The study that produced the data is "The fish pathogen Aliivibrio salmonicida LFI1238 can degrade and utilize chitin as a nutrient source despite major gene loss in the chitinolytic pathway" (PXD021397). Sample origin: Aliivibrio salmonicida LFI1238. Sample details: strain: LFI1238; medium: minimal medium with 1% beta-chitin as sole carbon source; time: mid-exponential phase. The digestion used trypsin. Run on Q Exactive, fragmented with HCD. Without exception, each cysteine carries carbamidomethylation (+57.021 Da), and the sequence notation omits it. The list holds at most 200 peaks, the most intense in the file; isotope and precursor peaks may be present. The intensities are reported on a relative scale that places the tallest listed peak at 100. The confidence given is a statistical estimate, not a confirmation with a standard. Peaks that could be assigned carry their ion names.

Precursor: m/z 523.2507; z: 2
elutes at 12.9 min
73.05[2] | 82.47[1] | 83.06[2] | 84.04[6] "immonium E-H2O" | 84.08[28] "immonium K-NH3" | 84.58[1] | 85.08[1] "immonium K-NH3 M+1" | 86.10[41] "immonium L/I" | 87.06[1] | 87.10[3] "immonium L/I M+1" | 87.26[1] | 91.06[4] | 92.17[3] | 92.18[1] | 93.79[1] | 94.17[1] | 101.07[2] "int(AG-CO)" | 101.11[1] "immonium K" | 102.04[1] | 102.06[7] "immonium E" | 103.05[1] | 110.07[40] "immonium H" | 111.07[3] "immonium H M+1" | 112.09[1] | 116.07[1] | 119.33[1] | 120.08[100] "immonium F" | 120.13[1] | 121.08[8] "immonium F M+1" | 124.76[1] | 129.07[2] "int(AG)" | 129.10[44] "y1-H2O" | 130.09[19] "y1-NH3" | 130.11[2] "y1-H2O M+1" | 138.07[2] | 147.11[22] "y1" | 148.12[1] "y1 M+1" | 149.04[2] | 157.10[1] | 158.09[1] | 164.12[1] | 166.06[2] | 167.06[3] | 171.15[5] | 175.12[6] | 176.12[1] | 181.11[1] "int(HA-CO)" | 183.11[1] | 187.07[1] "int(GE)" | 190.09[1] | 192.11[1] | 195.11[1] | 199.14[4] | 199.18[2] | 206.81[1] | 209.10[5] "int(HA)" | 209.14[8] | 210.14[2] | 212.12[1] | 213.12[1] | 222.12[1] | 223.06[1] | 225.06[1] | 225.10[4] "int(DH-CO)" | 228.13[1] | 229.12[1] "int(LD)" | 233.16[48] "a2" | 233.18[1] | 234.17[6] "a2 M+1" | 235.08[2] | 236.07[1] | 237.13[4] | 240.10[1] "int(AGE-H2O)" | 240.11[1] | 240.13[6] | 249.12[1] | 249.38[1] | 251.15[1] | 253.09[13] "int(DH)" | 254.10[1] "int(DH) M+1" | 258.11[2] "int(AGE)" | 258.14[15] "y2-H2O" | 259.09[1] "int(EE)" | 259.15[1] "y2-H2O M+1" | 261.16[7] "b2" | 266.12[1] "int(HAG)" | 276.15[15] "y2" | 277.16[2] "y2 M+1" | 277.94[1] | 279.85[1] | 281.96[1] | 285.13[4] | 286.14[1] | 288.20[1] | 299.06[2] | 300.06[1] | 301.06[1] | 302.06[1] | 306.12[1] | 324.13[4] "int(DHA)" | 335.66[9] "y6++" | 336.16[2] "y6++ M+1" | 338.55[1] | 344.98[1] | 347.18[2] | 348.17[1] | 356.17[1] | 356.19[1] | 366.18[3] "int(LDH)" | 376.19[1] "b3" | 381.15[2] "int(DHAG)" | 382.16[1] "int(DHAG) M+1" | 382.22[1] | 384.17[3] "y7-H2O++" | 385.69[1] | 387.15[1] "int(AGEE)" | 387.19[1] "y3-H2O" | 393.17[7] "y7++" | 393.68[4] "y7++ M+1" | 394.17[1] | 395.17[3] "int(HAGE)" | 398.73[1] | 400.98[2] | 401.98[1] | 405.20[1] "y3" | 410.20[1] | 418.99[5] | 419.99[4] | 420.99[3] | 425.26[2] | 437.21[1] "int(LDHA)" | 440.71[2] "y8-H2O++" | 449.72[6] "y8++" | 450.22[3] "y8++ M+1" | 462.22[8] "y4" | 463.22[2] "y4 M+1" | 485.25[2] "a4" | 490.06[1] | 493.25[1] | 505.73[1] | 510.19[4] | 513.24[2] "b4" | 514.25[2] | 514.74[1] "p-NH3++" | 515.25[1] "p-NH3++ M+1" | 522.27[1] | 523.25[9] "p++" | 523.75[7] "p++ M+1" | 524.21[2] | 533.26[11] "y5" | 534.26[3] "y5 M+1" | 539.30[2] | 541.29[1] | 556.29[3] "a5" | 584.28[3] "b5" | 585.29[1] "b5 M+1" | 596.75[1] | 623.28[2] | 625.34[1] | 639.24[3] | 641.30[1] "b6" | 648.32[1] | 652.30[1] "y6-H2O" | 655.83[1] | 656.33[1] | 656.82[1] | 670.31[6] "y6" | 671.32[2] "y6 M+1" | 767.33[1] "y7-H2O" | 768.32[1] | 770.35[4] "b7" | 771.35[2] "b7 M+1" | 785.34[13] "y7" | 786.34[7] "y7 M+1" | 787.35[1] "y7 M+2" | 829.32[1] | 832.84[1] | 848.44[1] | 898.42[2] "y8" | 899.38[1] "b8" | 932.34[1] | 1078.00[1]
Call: FLDHAGEEK
Confidence: 99%
Close rivals: -
Modified residues: none; Residues the ladder does not order: none